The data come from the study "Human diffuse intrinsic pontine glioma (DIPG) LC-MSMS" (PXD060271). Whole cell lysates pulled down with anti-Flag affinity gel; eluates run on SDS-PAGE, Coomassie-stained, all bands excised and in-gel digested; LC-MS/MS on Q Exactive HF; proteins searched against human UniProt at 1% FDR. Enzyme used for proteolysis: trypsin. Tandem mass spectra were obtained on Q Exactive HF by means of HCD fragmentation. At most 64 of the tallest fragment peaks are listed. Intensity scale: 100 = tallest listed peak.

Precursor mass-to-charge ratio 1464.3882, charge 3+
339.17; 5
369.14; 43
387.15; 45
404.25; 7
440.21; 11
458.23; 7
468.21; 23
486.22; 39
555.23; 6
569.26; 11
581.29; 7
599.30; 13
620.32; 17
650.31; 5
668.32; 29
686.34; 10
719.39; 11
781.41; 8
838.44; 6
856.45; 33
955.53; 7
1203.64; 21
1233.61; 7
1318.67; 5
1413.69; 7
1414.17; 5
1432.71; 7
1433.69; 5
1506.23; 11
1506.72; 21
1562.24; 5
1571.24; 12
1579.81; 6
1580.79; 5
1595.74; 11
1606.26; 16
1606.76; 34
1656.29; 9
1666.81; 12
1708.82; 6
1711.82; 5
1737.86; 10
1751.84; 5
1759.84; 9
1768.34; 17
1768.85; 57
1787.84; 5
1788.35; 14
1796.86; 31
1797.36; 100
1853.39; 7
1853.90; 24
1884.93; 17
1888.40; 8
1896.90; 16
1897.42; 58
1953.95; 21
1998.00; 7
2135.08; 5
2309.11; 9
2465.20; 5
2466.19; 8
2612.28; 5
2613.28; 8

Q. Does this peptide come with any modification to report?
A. Yes; propionamide on C21.

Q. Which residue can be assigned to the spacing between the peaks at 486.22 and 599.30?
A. The gap comes to 113.08. The residue that fits is leucine or isoleucine (L/I), residue mass 113.08.

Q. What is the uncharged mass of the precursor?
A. M = (m/z − 1.00728) × 3 = 4390.143 Da.

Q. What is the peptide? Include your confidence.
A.
* EEQVISLGPQVAEGENVFGVC[+71.0371]HIFASFNDTFVHVTDLSGK [85%]

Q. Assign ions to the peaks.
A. y4 404.25; y6 620.32; y7 719.39; y9 955.53; y11 1203.64; y12 1318.67; y13 1432.71; y15 1666.81; y16 1737.86; y17 1884.93; y18 1998.00; y19 2135.08; y20 2309.11; y22 2465.20; y23 2612.28; y27(2+) 1506.23; y29(2+) 1606.26; y33(2+) 1796.86; y34(2+) 1853.39; y35(2+) 1896.90; b3 387.15; b4 486.22; b5 599.30; b6 686.34; b8 856.45; b32(2+) 1768.34; y28-NH3(2+) 1562.24; y33-H2O(2+) 1787.84; y33-NH3(2+) 1788.35; y35-NH3(2+) 1888.40; b3-H2O 369.14; b4-H2O 468.21; b5-H2O 581.29; b6-H2O 668.32; b7-H2O 781.41; b8-H2O 838.44; b32-NH3(2+) 1759.84; a4 458.23; y27(2+) M+1 1506.72; y29(2+) M+1 1606.76; b32(2+) M+1 1768.85; y33(2+) M+1 1797.36; y34(2+) M+1 1853.90; y35(2+) M+1 1897.42; y22 M+1 2466.19; y23 M+1 2613.28

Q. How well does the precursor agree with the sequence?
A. m/z calculated: 1464.3811. Resulting error: +4.8 ppm.

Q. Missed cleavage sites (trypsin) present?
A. Zero missed sites.